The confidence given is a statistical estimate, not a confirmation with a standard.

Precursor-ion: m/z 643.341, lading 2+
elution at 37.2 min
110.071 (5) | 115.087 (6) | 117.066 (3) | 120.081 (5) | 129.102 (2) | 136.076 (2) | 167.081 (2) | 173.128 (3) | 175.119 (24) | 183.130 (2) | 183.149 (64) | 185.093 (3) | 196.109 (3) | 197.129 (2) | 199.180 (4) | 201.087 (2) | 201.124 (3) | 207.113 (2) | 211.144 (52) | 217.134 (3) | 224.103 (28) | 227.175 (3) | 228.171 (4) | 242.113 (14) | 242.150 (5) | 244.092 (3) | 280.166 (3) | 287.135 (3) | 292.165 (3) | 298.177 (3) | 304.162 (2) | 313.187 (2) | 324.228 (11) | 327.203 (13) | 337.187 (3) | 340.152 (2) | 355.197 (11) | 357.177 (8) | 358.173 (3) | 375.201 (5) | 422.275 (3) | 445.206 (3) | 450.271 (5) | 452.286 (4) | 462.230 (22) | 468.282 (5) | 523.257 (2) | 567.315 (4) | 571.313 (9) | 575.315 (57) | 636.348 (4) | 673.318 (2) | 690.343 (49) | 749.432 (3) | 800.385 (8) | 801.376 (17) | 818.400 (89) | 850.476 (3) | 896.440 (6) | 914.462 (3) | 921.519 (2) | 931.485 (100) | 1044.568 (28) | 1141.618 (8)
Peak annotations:
175.119	y1
304.162	y2
375.201	y3
462.230	y4
575.315	y5
690.343	y6
818.400	y7
931.485	y8
1044.568	y9
1141.618	y10
571.313	y10++
242.113	b3
355.197	b4
468.282	b5
287.135	y2-NH3
358.173	y3-NH3
445.206	y4-NH3
673.318	y6-NH3
800.385	y7-H2O
801.376	y7-NH3
914.462	y8-NH3
224.103	b3-H2O
337.187	b4-H2O
450.271	b5-H2O
117.066	a2
327.203	a4
167.081	internal SP-H2O
173.128	internal IS-CO
183.149	internal PL-CO
185.093	internal SP
199.180	internal LL-CO
201.087	internal AE
201.124	internal IS
211.144	internal PL
227.175	internal LL
242.150	internal LQ
244.092	internal QD
280.166	internal SPL-H2O
298.177	internal SPL
324.228	internal PLL
357.177	internal LQD
452.286	internal PLLQ
567.315	internal PLLQD
Peptide candidates:
- GSPLLQDISAER, 0.99
Modified residues: none; Molecular formula: C54H92N16O20; Calculated mass: 1284.6674 Da; Bonds covered: 10 of 11; Stretches of unproven order: G1-S2

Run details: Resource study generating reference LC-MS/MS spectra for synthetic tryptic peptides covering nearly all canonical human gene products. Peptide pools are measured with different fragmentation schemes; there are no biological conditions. Sample details: run type: standard. Acquired with HCD fragmentation. No biological sample was used; the peptides were synthesised.